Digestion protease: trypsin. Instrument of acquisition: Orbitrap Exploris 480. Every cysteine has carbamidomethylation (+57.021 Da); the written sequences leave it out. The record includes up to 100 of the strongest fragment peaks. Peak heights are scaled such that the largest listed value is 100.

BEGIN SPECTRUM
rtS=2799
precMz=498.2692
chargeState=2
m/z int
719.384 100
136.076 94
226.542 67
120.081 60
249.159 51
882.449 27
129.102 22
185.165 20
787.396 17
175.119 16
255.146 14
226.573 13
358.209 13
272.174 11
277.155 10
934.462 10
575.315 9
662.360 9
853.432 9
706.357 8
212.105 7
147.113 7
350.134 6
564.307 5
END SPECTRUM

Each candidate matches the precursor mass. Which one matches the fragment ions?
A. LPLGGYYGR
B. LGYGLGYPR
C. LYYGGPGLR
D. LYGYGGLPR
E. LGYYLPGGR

The answer is LYGYGGLPR, option D.

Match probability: 99%
Assigned peaks: [(175.119, "y1"), (272.174, "y2"), (662.360, "y6"), (719.384, "y7"), (882.449, "y8"), (277.155, "b2"), (255.146, "y2-17"), (706.357, "b7-18"), (249.159, "a2"), (136.076, "imm(Y)")]